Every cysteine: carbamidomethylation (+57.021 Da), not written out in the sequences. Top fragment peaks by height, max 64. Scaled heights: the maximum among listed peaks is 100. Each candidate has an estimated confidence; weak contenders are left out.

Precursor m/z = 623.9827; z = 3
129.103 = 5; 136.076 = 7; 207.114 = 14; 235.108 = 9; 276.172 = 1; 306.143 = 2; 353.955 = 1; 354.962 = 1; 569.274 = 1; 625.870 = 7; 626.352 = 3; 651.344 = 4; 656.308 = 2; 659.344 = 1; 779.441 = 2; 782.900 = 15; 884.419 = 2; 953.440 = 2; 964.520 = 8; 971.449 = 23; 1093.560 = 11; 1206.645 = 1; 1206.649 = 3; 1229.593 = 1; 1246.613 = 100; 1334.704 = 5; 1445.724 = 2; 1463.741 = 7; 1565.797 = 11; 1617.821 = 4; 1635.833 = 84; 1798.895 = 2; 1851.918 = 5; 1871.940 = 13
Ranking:
1. AYATEQIEGQKSEFIR 0.99
Modifications: none | Calculated monoisotopic mass: 1868.9268 Da | Precursor mass error: -0.3 ppm | Matched intensity: 50% | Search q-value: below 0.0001 | Neutral mass: 1868.926 Da | Residues the ladder does not order: G9-Q10, S12-R16
What each peak is: 136.076 is Y immonium | 207.114 is a(2)+ | 235.108 is b(2)+ | 306.143 is b(3)+ | 651.344 is y(5)+ | 659.344 is y(11)-NH3++ | 779.441 is y(6)+ | 782.900 is y(13)++ | 964.520 is y(8)+ | 1093.560 is y(9)+ | 1206.649 is y(10)+ | 1334.704 is y(11)+ | 1445.724 is y(12)-H2O+ | 1463.741 is y(12)+ | 1617.821 is y(14)-H2O+ | 1635.833 is y(14)+ | 1798.895 is y(15)+
Further peaks fit a co-eluting peptide: FKSDISGSMFK [z=2] - 276.172 is b(2)+ | 569.274 is y(5)+ | 656.308 is y(6)+ | 884.419 is y(8)+ | 953.440 is b(9)+ | 971.449 is y(9)+

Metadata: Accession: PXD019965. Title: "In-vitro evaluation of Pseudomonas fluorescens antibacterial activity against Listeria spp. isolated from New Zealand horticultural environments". Species: Pseudomonas fluorescens. Conditions of this sample: material: cells; medium: BHI broth; time: 24 h growth; extract: whole-cell lysate, tryptic digest. Cleavage enzyme: trypsin. Recorded on TripleTOF 6600.